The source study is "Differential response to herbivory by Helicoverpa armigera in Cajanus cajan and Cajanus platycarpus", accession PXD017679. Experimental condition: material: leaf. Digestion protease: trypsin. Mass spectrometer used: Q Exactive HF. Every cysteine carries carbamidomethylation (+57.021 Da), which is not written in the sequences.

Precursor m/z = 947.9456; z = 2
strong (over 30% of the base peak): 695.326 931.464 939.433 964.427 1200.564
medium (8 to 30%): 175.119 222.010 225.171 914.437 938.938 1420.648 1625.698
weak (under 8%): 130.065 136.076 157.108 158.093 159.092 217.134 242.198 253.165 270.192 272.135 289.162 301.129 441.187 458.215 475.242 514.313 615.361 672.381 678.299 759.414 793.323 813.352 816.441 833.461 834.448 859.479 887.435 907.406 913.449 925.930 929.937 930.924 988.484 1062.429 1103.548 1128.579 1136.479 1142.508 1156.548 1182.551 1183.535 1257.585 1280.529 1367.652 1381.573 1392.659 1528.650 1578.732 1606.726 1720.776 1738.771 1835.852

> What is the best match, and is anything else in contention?
  RLPFTGSGDGPDGYWNR, probability 99%

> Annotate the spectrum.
{"imm(Y)": 136.076, "y(1)-H2O": 157.108, "y(1)-NH3": 158.093, "imm(W)": 159.092, "y(1)": 175.119, "a(2)": 242.198, "b(2)-NH3": 253.165, "b(2)": 270.192, "y(2)-NH3": 272.135, "y(2)": 289.162, "internal WN": 301.129, "y(3)-NH3": 458.215, "y(3)": 475.242, "b(4)": 514.313, "b(5)": 615.361, "b(6)": 672.381, "y(5)-NH3": 678.299, "y(5)": 695.326, "b(7)": 759.414, "y(6)-NH3": 793.323, "y(15)^2": 813.352, "b(8)": 816.441, "y(7)": 907.406, "b(9)-H2O": 913.449, "b(9)-NH3": 914.437, "b(9)": 931.464, "precursor-H2O^2": 938.938, "precursor-NH3^2": 939.433, "y(8)": 964.427, "b(10)": 988.484, "y(9)-NH3": 1062.429, "y(10)": 1136.479, "b(12)-H2O": 1182.551, "b(12)-NH3": 1183.535, "b(12)": 1200.564, "b(13)": 1257.585, "y(12)": 1280.529, "y(13)": 1381.573, "a(14)": 1392.659, "b(14)": 1420.648, "y(14)": 1528.650, "a(15)": 1578.732, "b(15)": 1606.726, "y(15)": 1625.698, "b(16)": 1720.776, "y(16)": 1738.771}

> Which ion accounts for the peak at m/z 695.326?
At m/z 695.326: y(5), corresponding to the last 5 residues (GYWNR), charge 1+.

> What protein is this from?
Thioredoxin reductase (KK1_001499, A0A151SKE3), residues 126 to 142.